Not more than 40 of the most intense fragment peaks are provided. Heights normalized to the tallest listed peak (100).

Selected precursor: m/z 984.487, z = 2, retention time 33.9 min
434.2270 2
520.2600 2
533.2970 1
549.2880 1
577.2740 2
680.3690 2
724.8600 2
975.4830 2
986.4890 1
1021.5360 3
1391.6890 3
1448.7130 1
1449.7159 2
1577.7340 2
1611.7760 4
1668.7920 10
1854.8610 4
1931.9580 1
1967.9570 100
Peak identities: 434.23 (y4), 533.30 (y5 +V), 680.37 (y6 +F), 1021.54 (y10), 1391.69 (y14), 1448.71 (y15 +G), 724.86 (y15++), 1611.78 (y16 +Y), 1668.79 (y17 +G), 1854.86 (y18 +W), 520.26 (b4), 577.27 (b5 +G), 549.29 (a5), 975.48 (precursor-H2O++), 1967.96 (precursor)
Peptide call: IWGYGPDGTGANVFVDATK (prob. 99%)
Modifications: none | Molecular formula: C90H130N22O28 | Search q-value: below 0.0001 | Measured neutral mass: 1966.959 Da

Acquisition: The sample was taken from Phytophthora nicotianae. Experimental condition: material: zoospore flagella membrane fraction; time: zoospore stage; medium: V8 liquid medium, then 2% water agar for 7 days, zoospores released in water; extract: membrane-enriched (Mem-PER), SDS-PAGE gel band in-gel tryptic digest. Proteins were subjected to digestion with trypsin. MS used: timsTOF Pro.